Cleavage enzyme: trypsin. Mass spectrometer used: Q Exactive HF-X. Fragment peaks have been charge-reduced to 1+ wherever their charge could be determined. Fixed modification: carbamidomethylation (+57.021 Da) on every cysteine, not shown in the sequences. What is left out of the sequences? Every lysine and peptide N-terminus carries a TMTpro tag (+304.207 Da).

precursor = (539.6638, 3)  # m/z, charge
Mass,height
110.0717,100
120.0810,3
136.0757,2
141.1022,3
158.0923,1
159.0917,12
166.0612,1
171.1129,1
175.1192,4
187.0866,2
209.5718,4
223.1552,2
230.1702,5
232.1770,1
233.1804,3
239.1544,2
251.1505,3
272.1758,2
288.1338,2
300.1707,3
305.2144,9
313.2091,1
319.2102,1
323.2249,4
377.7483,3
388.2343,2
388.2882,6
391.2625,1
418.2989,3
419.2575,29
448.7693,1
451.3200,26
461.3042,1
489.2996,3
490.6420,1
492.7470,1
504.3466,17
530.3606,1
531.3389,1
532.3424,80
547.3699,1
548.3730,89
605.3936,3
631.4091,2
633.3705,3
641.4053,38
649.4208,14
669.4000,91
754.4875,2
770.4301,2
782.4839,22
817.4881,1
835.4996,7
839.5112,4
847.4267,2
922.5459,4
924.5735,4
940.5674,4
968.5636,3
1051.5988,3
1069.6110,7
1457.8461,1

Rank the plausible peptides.
NIHLWTPK (99%)

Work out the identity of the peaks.
110.0717 imm H; 159.0917 imm W; 223.1552 int IH-CO; 251.1505 int IH; 272.1758 int LW-CO; 288.1338 int WT; 300.1707 int LW; 305.2144 tag ion; 391.2625 a1; 419.2575 b1; 451.3200 y1; 504.3466 a2; 530.3606 y2-H2O; 532.3424 b2; 548.3730 y2; 631.4091 y3-H2O; 641.4053 a3; 649.4208 y3; 669.4000 b3; 754.4875 a4; 782.4839 b4; 817.4881 y4-H2O; 835.4996 y4; 940.5674 a5; 968.5636 b5; 1051.5988 b6-H2O; 1069.6110 b6